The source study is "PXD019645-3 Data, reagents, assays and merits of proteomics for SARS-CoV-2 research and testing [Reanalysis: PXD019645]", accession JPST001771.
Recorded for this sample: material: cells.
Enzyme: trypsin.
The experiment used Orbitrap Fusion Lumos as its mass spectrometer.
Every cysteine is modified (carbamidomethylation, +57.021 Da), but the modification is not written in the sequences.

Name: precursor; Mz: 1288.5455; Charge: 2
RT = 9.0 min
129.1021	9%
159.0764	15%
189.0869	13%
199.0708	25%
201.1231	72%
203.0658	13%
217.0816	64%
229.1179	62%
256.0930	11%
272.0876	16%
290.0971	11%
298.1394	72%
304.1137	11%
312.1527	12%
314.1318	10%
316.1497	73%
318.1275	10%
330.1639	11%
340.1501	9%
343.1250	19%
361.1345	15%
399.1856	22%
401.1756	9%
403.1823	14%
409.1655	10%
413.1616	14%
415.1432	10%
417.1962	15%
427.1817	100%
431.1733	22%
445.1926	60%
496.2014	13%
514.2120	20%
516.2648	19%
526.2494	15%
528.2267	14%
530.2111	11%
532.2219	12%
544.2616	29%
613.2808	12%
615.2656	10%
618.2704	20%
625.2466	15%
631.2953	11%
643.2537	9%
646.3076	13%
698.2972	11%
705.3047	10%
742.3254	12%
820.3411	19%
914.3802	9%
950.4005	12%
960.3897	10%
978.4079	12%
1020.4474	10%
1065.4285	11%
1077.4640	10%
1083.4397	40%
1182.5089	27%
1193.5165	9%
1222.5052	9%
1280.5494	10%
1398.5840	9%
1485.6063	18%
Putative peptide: DLSEVSETTESTDVKDSSEASDSAS [probable, 90%]
Formula: C100H162N26O53
Calculated mass: 2575.0781 Da
Precursor mass error: -0.6 ppm
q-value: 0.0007
Annotation: {"1083.4397": "y11", "1182.5089": "y12", "1398.5840": "y14", "1485.6063": "y15", "229.1179": "b2", "316.1497": "b3", "445.1926": "b4", "544.2616": "b5", "631.2953": "b6", "1020.4474": "b19++", "159.0764": "y2-H2O", "361.1345": "y4-H2O", "1065.4285": "y11-H2O", "1222.5052": "y24-NH3++", "298.1394": "b3-H2O", "427.1817": "b4-H2O", "526.2494": "b5-H2O", "613.2808": "b6-H2O", "742.3254": "b7-H2O", "201.1231": "a2", "417.1962": "a4", "516.2648": "a5", "189.0869": "internal ST", "199.0708": "internal SE-H2O", "203.0658": "internal DS", "217.0816": "internal SE", "272.0876": "internal DSS-H2O", "290.0971": "internal DSS", "304.1137": "internal STD", "312.1527": "internal LSE-H2O", "318.1275": "internal SET", "330.1639": "internal LSE", "403.1823": "internal SEVS"}